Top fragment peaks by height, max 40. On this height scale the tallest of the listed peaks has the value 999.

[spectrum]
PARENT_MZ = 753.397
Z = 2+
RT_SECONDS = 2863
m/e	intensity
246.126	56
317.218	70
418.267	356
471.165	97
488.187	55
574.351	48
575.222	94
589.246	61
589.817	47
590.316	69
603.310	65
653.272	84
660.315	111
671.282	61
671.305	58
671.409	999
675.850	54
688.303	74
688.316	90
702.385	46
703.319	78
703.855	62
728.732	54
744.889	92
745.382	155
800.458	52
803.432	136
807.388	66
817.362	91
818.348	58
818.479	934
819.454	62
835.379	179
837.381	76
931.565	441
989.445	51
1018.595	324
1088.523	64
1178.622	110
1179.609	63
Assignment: VGGNC[+57.0215]SIFPGVTIGK
Estimated probability: 99%
Modified residues: carbamidomethylation on C5; Formula: C66H108N18O20S; Theoretical neutral mass: 1504.7708 Da; Cleavages seen: 10 of 14; Source protein: 2,3,4,5-tetrahydropyridine-2,6-dicarboxylate N-acetyltransferase (NEF87_003613, A0ABY6HVG8); Organism: Candidatus Lokiarchaeum
Labelled peaks:
317.218 y3+
418.267 y4+
574.351 y6+
671.409 y7+
818.479 y8+
931.565 y9+
1018.595 y10+
1178.622 y11+
589.817 y11++
703.855 y14++
488.187 b5+
575.222 b6+
688.303 b7+
835.379 b8+
989.445 b10+
1088.523 b11+
800.458 y8-H2O+
471.165 b5-NH3+
671.282 b7-NH3+
817.362 b8-H2O+
818.348 b8-NH3+
660.315 a7+
744.889 precursor-NH3++

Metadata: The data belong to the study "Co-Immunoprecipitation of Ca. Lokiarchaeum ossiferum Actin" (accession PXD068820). The sample under study is from Candidatus Lokiarchaeum ossiferum. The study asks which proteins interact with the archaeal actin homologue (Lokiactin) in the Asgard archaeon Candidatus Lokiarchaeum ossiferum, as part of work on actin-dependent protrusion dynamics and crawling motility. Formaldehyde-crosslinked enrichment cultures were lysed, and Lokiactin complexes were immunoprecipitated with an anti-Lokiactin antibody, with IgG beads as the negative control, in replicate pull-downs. Experimental condition: material: formaldehyde-crosslinked cell lysate; treatment: anti-Lokiactin antibody pull-down; extract: immunoprecipitation, on-bead digest. Digest: trypsin. The experiment used timsTOF HT as its mass spectrometer.